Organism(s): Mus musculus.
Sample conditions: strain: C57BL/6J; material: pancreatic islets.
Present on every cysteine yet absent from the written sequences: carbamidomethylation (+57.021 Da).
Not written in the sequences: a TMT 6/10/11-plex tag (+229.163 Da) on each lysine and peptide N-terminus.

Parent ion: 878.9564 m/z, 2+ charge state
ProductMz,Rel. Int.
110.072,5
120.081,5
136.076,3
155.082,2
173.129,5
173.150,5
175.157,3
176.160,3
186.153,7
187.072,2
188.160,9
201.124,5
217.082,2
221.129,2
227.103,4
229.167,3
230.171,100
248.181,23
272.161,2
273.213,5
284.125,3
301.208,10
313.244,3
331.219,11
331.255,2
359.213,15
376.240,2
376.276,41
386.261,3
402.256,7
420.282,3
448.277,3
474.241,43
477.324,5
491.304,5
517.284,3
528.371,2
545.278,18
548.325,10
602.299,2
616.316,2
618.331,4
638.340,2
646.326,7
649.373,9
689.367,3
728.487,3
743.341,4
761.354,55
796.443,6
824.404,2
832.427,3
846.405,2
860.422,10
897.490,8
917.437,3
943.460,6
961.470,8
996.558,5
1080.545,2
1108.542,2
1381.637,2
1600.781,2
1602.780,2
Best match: EN(deam)ATN(deam)VTFTGDK [99%]
PTMs: deamidation on N2 and deamidation on N5 | Precursor error: +2.8 ppm | Taxon: Mus musculus | Order not shown by the fragments: none
Interpreted peaks: [(376.276, "y_1"), (491.304, "y_2"), (548.325, "y_3"), (649.373, "y_4"), (796.443, "y_5"), (897.490, "y_6"), (996.558, "y_7"), (359.213, "b_1"), (474.241, "b_2"), (545.278, "b_3"), (646.326, "b_4"), (761.354, "b_5"), (860.422, "b_6"), (961.470, "b_7"), (1108.542, "b_8"), (1381.637, "b_11"), (743.341, "b_5-H2O"), (943.460, "b_7-H2O"), (331.219, "a_1"), (517.284, "a_3"), (618.331, "a_4"), (832.427, "a_6"), (1080.545, "a_8"), (173.129, "internal-VT-CO"), (187.072, "internal-N(deam)A"), (201.124, "internal-VT"), (217.082, "internal-TN(deam)"), (120.081, "imm. F"), (230.171, "intact tag")]